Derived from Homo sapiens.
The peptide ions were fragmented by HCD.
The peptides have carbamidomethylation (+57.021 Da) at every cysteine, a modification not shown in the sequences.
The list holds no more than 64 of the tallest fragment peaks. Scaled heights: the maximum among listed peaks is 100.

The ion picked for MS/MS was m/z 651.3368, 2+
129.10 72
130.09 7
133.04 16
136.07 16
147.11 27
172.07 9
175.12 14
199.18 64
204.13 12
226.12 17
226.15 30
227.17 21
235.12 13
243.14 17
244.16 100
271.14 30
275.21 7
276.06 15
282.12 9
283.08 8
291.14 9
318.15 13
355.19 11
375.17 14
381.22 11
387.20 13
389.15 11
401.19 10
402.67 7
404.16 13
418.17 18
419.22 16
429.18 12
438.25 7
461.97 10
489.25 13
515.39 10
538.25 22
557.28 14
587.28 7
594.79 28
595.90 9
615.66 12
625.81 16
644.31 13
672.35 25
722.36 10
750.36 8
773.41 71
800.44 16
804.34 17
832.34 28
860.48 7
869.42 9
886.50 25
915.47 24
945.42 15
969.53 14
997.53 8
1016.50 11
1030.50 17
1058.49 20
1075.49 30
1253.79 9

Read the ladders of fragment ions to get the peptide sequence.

The precursor sits at m/z 651.3368 with charge 2+, so the neutral mass is 1300.659 Da.

Start at 19.018 (water plus a proton) and follow the y series from the C-terminus:
y1 147.11: +128.09 = K
y2 244.16: +97.05 = P
y3 381.22: +137.06 = H
y4 438.25: +57.03 = G
y6 672.35: +234.10 = tentatively A + Y, or F + S, or H + P, order unknown
y7 800.44: +128.09 = K
y8 915.47: +115.03 = D
y9 1075.49: +160.02 = C(+57.02)
The last y ion falls 226.18 short of MH+, which corresponds to tentatively L/I + L/I

b series, N-terminal residue first, counted from a proton (1.007):
b2 227.17: +226.16 = tentatively L/I + L/I
b3 387.20: +160.03 = C(+57.02)
b 1058.49: +671.29 = an unresolved gap
MH+ less water exceeds the last b ion by 225.17, corresponding to tentatively K + P, order unknown

Reading, N- to C-terminus: (226.16 Da)CDK(234.10 Da)GHPK (unresolved stretches are given as masses).

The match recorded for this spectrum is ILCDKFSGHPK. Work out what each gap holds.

IL accounts for the 226.16 gap (calc. 226.168).
FS accounts for the 234.10 gap (calc. 234.100).
The whole peptide comes to 1300.660 Da, against 1300.659 measured.

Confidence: firm
Fragment ions: y(1)-18 at 129.10, y(1)-17 at 130.09, Imm-C(cam) at 133.04, y(1) at 147.11, a(2) at 199.18, y(2)-18 at 226.15, b(2) at 227.17, y(2) at 244.16, internal SGH at 282.12, y(3) at 381.22, b(3) at 387.20, internal LCD at 389.15, internal CDK at 404.16, internal FSGH at 429.18, y(4) at 438.25, y(9)(2+) at 538.25, y(10)(2+) at 594.79, y(6) at 672.35, y(7) at 800.44, y(8) at 915.47, b(9) at 1058.49, y(9) at 1075.49